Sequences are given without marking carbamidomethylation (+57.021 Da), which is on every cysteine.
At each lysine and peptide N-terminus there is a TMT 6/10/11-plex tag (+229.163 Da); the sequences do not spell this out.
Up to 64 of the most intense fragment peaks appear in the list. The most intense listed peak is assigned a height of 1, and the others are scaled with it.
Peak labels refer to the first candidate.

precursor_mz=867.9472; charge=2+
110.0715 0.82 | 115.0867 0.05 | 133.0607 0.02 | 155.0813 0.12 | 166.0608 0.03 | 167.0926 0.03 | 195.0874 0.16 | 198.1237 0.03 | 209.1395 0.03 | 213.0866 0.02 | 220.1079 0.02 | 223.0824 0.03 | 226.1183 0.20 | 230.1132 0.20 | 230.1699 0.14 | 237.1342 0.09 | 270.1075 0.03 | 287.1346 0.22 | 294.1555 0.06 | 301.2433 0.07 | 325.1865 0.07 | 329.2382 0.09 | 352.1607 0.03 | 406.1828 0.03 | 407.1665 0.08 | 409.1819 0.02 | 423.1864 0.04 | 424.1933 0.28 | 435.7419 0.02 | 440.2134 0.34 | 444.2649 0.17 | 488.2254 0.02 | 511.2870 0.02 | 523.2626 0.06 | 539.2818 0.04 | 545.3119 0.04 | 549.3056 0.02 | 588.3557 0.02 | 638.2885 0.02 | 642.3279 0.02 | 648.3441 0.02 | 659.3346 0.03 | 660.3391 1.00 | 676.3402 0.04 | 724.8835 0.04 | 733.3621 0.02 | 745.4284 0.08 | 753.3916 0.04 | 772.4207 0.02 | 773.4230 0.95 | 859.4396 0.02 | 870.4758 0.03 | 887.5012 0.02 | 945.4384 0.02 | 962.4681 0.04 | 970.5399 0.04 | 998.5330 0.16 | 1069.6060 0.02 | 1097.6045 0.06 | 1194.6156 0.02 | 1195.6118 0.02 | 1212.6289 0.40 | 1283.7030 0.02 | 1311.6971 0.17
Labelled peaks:
imm H: 110.0715
y_1: 133.0607
internal-GP: 155.0813
internal-HG-CO: 167.0926
internal-HG: 195.0874
internal-PQ-CO: 198.1237
internal-VH-CO: 209.1395
y_2-NH3: 213.0866
internal-PQ: 226.1183
y_2: 230.1132
intact tag: 230.1699
internal-VH: 237.1342
y_3-NH3: 270.1075
y_3: 287.1346
internal-VHG: 294.1555
a_1: 301.2433
internal-PQV: 325.1865
b_1: 329.2382
internal-DVH: 352.1607
y_4-H2O: 406.1828
y_4-NH3: 407.1665
internal-DVHG: 409.1819
y_4: 424.1933
internal-PQVD: 440.2134
b_2: 444.2649
y_5: 523.2626
internal-PQVDV: 539.2818
b_3: 545.3119
y_6: 638.2885
b_4-H2O: 642.3279
b_4: 660.3391
internal-PQVDVH: 676.3402
b_11++: 724.8835
a_5: 745.4284
b_12++: 753.3916
b_5: 773.4230
precursor-NH3++: 859.4396
b_6: 870.4758
y_9-NH3: 945.4384
y_9: 962.4681
a_7: 970.5399
b_7: 998.5330
a_8: 1069.6060
b_8: 1097.6045
b_9-H2O: 1194.6156
b_9-NH3: 1195.6118
b_9: 1212.6289
a_10: 1283.7030
b_10: 1311.6971
Proposed sequence: VDTDIPQVDVHGPN
ID confidence: very strong
Modifications: only the fixed ones; Monoisotopic mass: 1733.8787 Da; Mass error: +0.7 ppm; Explained intensity: 95%; Backbone bonds with an ion: 13 of 13; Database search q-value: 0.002; Source protein: AHNAK nucleoprotein (Ahnak, A0ABK0LFP9); Protein's organism: Rattus norvegicus; Neutral mass: 1733.880 Da; Termini: one end was not made by the enzyme; Residues the ladder does not order: none

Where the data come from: In terms of species, the sample is from Rattus norvegicus. Protease used: trypsin. Instrument and fragmentation method: Q Exactive, HCD.